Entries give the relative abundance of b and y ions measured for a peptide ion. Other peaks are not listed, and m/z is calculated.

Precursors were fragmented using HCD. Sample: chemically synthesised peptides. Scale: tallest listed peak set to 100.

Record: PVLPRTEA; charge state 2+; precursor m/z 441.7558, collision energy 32
197.128	54	b2
310.213	6	b3
476.246	3	y4
573.299	83	y5
686.383	100	y6
785.452	50	y7

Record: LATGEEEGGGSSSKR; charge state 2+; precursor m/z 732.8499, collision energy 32
175.119	28	y1
185.128	31	b2
286.176	10	b3
303.214	4	y2
390.246	4	y3
432.712	3	y9^2
472.240	4	b5
477.278	7	y4
497.233	8	y10^2
561.755	9	y11^2
564.310	6	y5
590.265	28	y12^2
601.283	3	b6
621.331	11	y6
640.789	100	y13^2
676.308	40	y14^2
678.353	23	y7
730.325	3	b7
735.374	89	y8
864.417	62	y9
993.460	57	y10
1122.502	17	y11
1162.486	3	b13
1179.524	37	y12
1280.571	26	y13

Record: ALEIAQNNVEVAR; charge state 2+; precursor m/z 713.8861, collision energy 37
175.119	24	y1
185.128	97	b2
246.156	14	y2
314.171	56	b3
345.224	19	y3
427.255	7	b4
474.267	18	y4
573.336	14	y5
687.378	15	y6
801.421	42	y7
929.480	49	y8
1000.517	100	y9
1113.601	33	y10
1242.644	16	y11

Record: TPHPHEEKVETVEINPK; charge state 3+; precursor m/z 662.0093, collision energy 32
147.113	16	y1
199.108	21	b2
244.166	95	y2
336.167	53	b3
358.208	34	y3
471.293	28	y4
478.733	18	b8^2
514.785	3	y9^2
528.267	11	b9^2
570.278	3	b5
578.832	7	y10^2
592.788	11	b10^2
600.335	41	y5
699.404	29	y6
707.875	8	y12^2
757.368	8	b13^2
776.404	50	y13^2
800.451	58	y7
813.910	3	b14^2
824.931	100	y14^2
828.363	9	b7
870.931	4	b15^2
893.460	8	y15^2
929.494	66	y8
941.987	3	y16^2
956.458	7	b8
1028.562	25	y9
1055.527	3	b9
1156.657	3	y10
1184.569	3	b10
1285.700	5	y11
1414.742	5	y12

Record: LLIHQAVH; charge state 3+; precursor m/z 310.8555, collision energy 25
156.077	39	y1
227.175	8	b2
255.145	6	y2
296.154	100	y5^2
326.182	9	y3
352.696	33	y6^2
409.238	29	y7^2
454.241	16	y4
591.300	31	y5

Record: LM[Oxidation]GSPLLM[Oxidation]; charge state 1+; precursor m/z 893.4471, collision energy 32
166.053	7	y1
261.127	9	b2
279.137	37	y2
318.148	4	b3
392.221	5	y3
405.180	14	b4
489.274	100	y4
502.233	8	b5
576.306	5	y5
615.317	20	b6
633.328	3	y6
728.401	10	b7

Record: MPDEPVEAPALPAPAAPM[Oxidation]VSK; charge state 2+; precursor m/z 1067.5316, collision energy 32
147.113	6	y1
229.101	8	b2
234.145	8	y2
333.213	6	y3
344.127	16	b3
473.170	56	b4
570.223	14	b5
577.301	82	y5
648.339	15	y6
669.291	17	b6
798.334	23	b7
816.428	60	y8
869.371	36	b8
887.466	5	y9
984.518	97	y10
1037.461	10	b10
1097.602	12	y11
1150.545	18	b11
1168.639	6	y12
1265.692	100	y13
1318.635	7	b13
1336.729	24	y14
1465.772	10	y15
1557.762	4	b16
1564.840	4	y16
1661.893	11	y17

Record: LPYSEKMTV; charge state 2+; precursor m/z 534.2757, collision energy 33
118.086	7	y1
211.144	22	b2
219.134	26	y2
350.174	4	y3
374.207	3	b3
429.207	1	y7^2
461.239	2	b4
477.734	100	y8^2
590.282	3	b5
607.312	10	y5
694.344	52	y6
849.417	4	b7
857.407	45	y7
950.465	2	b8
954.460	18	y8

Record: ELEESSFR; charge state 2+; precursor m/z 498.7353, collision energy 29
175.119	16	y1
243.134	19	b2
248.629	3	y4^2
322.187	19	y2
372.177	3	b3
377.672	1	y6^2
409.219	36	y3
434.214	2	y7^2
496.251	100	y4
625.294	84	y5
754.337	94	y6
867.421	4	y7

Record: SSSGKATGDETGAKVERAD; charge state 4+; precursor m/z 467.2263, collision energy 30
134.045	9	y1
175.071	23	b2
205.082	2	y2
359.198	9	y6^2
361.183	4	y3
394.717	4	y7^2
423.227	17	y8^2
473.751	46	y9^2
490.226	14	y4
516.594	16	y15^3
518.257	3	b6
535.601	15	y16^3
538.273	24	y10^2
564.611	100	y17^3
589.294	31	y5
593.622	54	y18^3
595.786	17	y11^2
619.305	2	b7
624.297	42	y12^2
639.302	7	b14^2
674.821	47	y13^2
710.339	71	y14^2
717.389	11	y6
774.387	5	y15^2
788.426	5	y7
802.897	2	y16^2
845.448	12	y8
946.495	2	y9